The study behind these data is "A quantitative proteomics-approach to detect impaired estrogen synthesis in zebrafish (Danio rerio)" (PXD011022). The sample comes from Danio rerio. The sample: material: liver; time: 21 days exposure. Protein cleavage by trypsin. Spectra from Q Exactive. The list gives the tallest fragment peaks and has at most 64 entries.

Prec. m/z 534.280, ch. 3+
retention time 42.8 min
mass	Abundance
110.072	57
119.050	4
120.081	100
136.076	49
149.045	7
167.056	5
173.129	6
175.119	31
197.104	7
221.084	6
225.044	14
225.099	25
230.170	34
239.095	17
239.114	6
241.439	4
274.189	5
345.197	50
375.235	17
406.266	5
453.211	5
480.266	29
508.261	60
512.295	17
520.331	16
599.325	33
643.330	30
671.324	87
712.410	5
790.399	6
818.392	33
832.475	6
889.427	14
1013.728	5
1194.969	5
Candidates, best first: {"(tmt)-DYYFALSHTVR": 0.99}
Calculated mass: 1599.8248 Da
Backbone bonds with an ion: 10 of 10
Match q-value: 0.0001
From protein: Alpha-1,4 glucan phosphorylase (pygl, Q5RKM9)
Neutral mass: 1599.818 Da
Residues whose order the peaks leave open: none
Fragment ions: imm(H) (110.07), imm(F) (120.08), imm(Y) (136.08), y1 (175.12), int(SH-CO) (197.10), int(SH) (225.10), tag ion (230.17), int(HT) (239.11), y2 (274.19), b1 (345.20), y3 (375.24), a2 (480.27), b2 (508.26), y4 (512.30), y5 (599.33), a3 (643.33), b3 (671.32), y6 (712.41), a4 (790.40), b4 (818.39), b5 (889.43)